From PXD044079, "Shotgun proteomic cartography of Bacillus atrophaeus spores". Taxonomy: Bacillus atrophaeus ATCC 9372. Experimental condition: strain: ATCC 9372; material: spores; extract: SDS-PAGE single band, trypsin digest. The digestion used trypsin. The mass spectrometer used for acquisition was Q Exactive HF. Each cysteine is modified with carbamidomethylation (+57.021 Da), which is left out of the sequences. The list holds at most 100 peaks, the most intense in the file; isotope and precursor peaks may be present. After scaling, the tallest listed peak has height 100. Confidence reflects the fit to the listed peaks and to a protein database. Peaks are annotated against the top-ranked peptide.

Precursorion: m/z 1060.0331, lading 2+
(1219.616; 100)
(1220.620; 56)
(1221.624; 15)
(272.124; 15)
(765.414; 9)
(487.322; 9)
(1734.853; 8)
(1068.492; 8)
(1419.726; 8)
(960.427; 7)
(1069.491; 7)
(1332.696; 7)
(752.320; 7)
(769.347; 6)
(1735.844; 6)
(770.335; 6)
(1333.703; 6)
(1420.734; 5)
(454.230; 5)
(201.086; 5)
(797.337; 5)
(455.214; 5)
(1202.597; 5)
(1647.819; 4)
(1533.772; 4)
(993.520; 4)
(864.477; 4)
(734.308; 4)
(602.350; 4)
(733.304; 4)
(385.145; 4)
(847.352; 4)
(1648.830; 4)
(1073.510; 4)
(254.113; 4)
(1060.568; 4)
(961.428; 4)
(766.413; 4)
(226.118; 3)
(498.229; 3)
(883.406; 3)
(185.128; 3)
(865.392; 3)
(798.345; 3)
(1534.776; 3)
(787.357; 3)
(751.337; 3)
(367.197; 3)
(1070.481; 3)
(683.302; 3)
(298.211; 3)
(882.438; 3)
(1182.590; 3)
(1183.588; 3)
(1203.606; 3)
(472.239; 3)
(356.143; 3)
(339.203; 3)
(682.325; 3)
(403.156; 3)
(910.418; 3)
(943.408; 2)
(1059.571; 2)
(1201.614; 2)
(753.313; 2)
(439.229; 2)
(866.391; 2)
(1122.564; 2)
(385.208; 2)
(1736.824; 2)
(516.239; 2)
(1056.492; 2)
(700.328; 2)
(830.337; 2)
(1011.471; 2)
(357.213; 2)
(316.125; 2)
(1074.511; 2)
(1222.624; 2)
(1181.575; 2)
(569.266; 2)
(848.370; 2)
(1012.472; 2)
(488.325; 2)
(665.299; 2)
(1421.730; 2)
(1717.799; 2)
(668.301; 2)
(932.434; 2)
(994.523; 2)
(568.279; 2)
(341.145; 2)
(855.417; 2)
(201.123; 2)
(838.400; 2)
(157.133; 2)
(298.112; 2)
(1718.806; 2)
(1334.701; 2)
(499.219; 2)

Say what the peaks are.
157.133 → internal AL-28
185.128 → internal AL
201.086 → b(2)
201.123 → internal LS
254.113 → b(3)-18
272.124 → b(3)
298.112 → internal SNN-18
316.125 → internal SNN
356.143 → internal PEE
357.213 → a(4)
367.197 → b(4)-18
385.208 → b(4)
403.156 → internal SNNS
454.230 → b(5)-18
455.214 → internal PEEV
472.239 → b(5)
487.322 → y(4)
488.325 → y(4) 13C
602.350 → y(5)
683.302 → b(7)-17
700.328 → b(7)
733.304 → internal PEEVYD
765.414 → y(6)
766.413 → y(6) 13C
769.347 → b(8)-18
770.335 → b(8)-17
787.357 → b(8)
864.477 → y(7)
882.438 → b(9)-18
883.406 → b(9)-17
993.520 → y(8)
994.523 → y(8) 13C
1122.564 → y(9)
1201.614 → y(10)-18
1202.597 → y(10)-17
1203.606 → y(10)-17 13C
1219.616 → y(10)
1220.620 → y(10) 13C
1221.624 → y(10) 13C2
1222.624 → y(10) 13C3
1332.696 → y(11)
1333.703 → y(11) 13C
1334.701 → y(11) 13C2
1419.726 → y(12)
1420.734 → y(12) 13C
1421.730 → y(12) 13C2
1533.772 → y(13)
1534.776 → y(13) 13C
1647.819 → y(14)
1648.830 → y(14) 13C
1734.853 → y(15)
1735.844 → y(15) 13C

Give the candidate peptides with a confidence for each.
EAALSNNSIPEEVYDNLIK
Conf.: 99%